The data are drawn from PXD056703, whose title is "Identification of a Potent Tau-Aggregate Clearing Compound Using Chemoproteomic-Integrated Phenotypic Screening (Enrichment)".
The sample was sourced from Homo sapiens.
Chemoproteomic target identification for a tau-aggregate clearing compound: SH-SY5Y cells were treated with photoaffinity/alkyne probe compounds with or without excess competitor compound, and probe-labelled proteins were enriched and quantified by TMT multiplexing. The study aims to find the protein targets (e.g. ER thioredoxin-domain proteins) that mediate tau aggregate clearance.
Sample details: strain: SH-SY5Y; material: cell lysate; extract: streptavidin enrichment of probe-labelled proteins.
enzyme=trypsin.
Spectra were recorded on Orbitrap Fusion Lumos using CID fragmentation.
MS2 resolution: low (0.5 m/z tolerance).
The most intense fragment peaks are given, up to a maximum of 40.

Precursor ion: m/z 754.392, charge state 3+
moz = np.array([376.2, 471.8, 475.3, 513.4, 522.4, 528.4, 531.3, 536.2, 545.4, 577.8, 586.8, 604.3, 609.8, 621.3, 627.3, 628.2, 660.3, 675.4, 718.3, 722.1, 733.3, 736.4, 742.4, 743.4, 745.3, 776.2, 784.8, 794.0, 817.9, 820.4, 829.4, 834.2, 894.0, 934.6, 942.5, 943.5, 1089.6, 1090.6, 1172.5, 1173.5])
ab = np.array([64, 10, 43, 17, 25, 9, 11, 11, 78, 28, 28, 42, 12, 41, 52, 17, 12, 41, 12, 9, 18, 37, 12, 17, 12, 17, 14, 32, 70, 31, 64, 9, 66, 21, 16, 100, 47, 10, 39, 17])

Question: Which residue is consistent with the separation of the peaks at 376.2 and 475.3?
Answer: Gap: 99.1 | Match: valine (V) | Residue mass: 99.1

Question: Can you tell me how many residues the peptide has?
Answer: Length: 18 residues.

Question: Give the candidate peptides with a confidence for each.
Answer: NRQEVPAFTEPDTTAEVK[TMT6plex], 99%

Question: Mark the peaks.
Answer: 376.2 is y1 | 471.8 is b8^2 | 475.3 is y2 | 513.4 is b9-18^2 | 522.4 is b9^2 | 545.4 is y8^2 | 577.8 is b10-18^2 | 586.8 is b10^2 | 604.3 is y3 | 609.8 is y9^2 | 627.3 is b5 | 628.2 is b5+i | 660.3 is y10^2 | 675.4 is y4 | 743.4 is b13^2 | 784.8 is b14-18^2 | 794.0 is b14^2 | 817.9 is y13^2 | 820.4 is b15-18^2 | 829.4 is b15^2 | 894.0 is b16^2 | 934.6 is b17-18^2 | 942.5 is b8 | 943.5 is b17^2 | 1089.6 is y8 | 1090.6 is y8+i | 1172.5 is b10 | 1173.5 is b10+i

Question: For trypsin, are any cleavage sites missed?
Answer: Yes; the enzyme missed 1, after R2.

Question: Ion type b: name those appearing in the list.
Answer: b5, b8, b9, b10, b13, b14, b15, b16 and b17.

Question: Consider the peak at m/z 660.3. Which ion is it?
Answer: mz=660.3; ion=y10^2; description=the last 10 residues (TEPDTTAEVK), charge 2+

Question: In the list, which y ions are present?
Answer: y1, y2, y3, y4, y8, y9, y10 and y13.